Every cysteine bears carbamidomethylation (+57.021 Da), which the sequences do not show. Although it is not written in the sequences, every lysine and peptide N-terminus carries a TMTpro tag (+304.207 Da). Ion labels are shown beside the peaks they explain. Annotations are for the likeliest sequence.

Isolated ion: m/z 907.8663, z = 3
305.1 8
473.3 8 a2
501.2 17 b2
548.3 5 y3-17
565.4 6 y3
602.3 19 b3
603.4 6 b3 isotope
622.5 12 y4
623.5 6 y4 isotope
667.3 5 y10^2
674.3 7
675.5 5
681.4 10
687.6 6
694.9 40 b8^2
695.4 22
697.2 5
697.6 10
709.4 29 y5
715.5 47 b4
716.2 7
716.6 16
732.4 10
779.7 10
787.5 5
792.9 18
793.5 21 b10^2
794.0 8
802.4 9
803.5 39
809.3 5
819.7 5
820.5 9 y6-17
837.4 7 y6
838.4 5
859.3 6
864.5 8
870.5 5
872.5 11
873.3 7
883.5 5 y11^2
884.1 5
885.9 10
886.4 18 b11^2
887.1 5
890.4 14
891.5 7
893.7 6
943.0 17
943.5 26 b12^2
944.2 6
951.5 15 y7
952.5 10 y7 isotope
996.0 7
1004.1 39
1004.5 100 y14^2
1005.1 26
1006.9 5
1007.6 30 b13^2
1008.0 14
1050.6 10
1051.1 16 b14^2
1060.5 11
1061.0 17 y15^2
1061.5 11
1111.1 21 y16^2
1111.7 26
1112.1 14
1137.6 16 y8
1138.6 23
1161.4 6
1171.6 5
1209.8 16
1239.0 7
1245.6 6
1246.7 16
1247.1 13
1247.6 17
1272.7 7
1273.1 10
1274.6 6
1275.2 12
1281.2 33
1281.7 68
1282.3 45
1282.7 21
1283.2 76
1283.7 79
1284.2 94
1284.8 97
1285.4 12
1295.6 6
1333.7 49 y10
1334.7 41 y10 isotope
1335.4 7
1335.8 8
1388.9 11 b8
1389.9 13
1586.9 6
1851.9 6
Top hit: PVTLPSGKPVWNQSGGGK (prob. 99%)
Mods: only the fixed ones | Elemental formula: C105[13C]21H204N26[15N]6O33 | Theoretical neutral mass: 2720.5795 Da | Mass error: -0.9 ppm | Matched intensity: 34% | Backbone bonds with an ion: 11 of 17 | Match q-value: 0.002 | Protein: phospholipase C (KY5_7016, A0A291QKM9) | Observed mass: 2720.577 Da

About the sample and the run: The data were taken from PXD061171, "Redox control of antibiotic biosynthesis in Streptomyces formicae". Species sampled: Streptomyces formicae. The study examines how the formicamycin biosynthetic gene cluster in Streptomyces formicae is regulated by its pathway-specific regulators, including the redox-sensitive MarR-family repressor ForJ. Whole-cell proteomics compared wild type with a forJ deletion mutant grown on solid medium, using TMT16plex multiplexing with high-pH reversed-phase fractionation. Proteins were digested with trypsin. Data were collected with CID fragmentation on Orbitrap Eclipse. Fragment masses are of low resolution, good to about 0.5 m/z.